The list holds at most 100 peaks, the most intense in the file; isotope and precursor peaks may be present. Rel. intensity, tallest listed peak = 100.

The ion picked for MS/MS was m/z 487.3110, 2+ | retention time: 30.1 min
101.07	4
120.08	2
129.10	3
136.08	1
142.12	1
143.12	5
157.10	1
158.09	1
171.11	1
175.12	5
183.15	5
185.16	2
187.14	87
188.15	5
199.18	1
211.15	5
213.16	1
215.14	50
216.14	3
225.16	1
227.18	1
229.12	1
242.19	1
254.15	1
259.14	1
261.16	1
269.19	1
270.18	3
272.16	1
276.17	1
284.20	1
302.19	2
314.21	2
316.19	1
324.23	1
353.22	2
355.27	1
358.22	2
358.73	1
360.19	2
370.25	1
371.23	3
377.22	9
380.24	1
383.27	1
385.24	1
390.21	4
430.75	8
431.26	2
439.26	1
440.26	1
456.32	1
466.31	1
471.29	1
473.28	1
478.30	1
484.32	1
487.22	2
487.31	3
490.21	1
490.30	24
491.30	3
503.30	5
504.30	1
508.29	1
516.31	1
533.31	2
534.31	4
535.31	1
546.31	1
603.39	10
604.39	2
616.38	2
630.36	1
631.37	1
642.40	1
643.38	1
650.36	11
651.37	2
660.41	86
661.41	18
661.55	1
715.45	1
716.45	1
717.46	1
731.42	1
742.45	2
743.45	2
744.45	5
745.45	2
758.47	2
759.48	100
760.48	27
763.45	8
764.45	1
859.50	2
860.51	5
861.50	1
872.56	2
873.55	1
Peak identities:
y1	175.12
y2	276.17
y3	377.22
y4	490.30
y5	603.39
y6	660.41
y7	759.48
y7++	380.24
y8	872.56
b2	215.14
b3	314.21
b4	371.23
b5	484.32
y1-NH3	158.09
y2-NH3	259.14
y3-NH3	360.19
y4-NH3	473.28
y6-H2O	642.40
y6-NH3	643.38
y7-NH3	742.45
b4-H2O	353.22
b5-H2O	466.31
a2	187.14
a5	456.32
p-H2O++	478.30
VG-CO internal	129.10
GI-CO internal	143.12
VG internal	157.10
GI internal	171.11
LV-CO internal	185.16
IL-CO internal	199.18
LV internal	213.16
IL internal	227.18
LVG internal	270.18
GIL internal	284.20
LTT internal	316.19
LVGI internal	383.27
a2 isotope	188.15
b2 isotope	216.14
y4 isotope	491.30
y5 isotope	604.39
y6 isotope	661.41
y7 isotope	760.48
Proposed peptides:
1) TLVGILTTR - almost certain
Modifications: none | Elemental formula: C43H80N12O13 | Calculated mass: 972.5968 Da | Explained intensity: 79% | Bonds covered: 8 of 8 | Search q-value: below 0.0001 | Source protein: Inosine-5'-monophosphate dehydrogenase (guaB, Q6M0Y5) | Residues: 136-144 | Residues the ladder does not order: none
Likely interfering peptide: IPLFIGSAR (2+), giving b2 211.15, b3 324.23, y4 390.21, y5 503.30, y6 650.36, y7 763.45, y8 860.51

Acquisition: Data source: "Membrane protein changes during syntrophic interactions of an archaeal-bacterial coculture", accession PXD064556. Organisms in this study: Nitratidesulfovibrio vulgaris str. Hildenborough and Methanococcus maripaludis S2. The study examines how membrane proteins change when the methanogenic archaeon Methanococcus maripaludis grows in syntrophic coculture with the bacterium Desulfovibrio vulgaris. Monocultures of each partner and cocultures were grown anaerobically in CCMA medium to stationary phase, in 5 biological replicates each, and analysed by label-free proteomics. Sample details: material: whole cells; medium: CCMA medium, anaerobic, 37 °C; time: stationary phase. Proteins were digested with trypsin. Acquired on Orbitrap Exploris 480 with HCD.